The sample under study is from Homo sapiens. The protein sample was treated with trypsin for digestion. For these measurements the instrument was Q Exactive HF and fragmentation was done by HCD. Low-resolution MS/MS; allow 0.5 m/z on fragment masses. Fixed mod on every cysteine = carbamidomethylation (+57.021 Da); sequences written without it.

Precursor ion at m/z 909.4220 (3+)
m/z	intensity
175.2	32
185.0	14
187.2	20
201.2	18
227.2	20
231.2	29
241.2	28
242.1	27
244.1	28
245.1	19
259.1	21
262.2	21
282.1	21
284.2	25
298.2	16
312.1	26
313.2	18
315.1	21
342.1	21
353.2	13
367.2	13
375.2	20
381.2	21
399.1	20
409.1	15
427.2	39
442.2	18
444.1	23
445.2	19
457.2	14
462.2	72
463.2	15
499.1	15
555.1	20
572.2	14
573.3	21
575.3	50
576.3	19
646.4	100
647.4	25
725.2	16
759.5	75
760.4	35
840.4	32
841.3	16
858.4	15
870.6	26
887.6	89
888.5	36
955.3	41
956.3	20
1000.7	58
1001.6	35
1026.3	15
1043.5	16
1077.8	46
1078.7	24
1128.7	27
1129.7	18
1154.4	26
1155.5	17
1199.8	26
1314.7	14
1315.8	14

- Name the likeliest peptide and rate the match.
  EEADQPPSCGPEDDAQLQLALSLSR [very high, 99%]

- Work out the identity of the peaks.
  175.2 y1; 231.2 a2; 241.2 b2-H2O; 259.1 b2; 262.2 y2; 312.1 b3-H2O; 375.2 y3; 427.2 b4-H2O; 462.2 y4; 463.2 y4 isotope; 573.3 b5; 575.3 y5; 576.3 y5 isotope; 646.4 y6; 647.4 y6 isotope; 759.5 y7; 760.4 y7 isotope; 887.6 y8; 888.5 y8 isotope; 1000.7 y9; 1001.6 y9 isotope; 1043.5 a10; 1077.8 y20++; 1128.7 y10; 1129.7 y10 isotope; 1199.8 y11; 1314.7 y12; 1315.8 y12 isotope

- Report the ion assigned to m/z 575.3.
  The peak at m/z 575.3 comes from y5, that is, the last 5 residues (LSLSR), charge 1+.

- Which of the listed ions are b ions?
  b2 and b5.